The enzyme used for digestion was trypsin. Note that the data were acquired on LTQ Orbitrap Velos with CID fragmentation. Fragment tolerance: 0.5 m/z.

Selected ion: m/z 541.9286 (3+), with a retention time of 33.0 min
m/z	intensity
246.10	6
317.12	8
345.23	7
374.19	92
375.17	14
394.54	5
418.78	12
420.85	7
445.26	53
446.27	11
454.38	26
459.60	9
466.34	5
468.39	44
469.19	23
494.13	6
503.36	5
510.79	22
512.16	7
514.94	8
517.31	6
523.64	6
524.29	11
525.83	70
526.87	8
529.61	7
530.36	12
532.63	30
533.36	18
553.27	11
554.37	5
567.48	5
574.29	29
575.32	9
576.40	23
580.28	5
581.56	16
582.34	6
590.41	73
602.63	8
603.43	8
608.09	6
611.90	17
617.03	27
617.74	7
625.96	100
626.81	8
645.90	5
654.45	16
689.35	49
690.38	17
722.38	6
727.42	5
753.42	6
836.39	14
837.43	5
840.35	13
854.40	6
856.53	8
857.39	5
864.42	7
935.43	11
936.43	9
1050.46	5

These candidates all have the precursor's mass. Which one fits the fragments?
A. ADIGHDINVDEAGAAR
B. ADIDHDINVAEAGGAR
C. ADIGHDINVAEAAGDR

A.

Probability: 0.99
Peak identities:
* 246.10 = y2
* 317.12 = y3
* 345.23 = y7^2+
* 374.19 = y4
* 375.17 = y4 iso1
* 418.78 = b8^2+
* 445.26 = y5
* 446.27 = y5 iso1
* 468.39 = b9^2+
* 494.13 = b5
* 525.83 = b10^2+
* 574.29 = y6
* 575.32 = y6 iso1
* 590.41 = b11^2+
* 617.03 = b12-H2O^2+
* 625.96 = b12^2+
* 654.45 = b13^2+
* 689.35 = y7
* 690.38 = y7 iso1
* 722.38 = b7
* 836.39 = b8
* 837.43 = b8 iso1
* 935.43 = b9
* 1050.46 = b10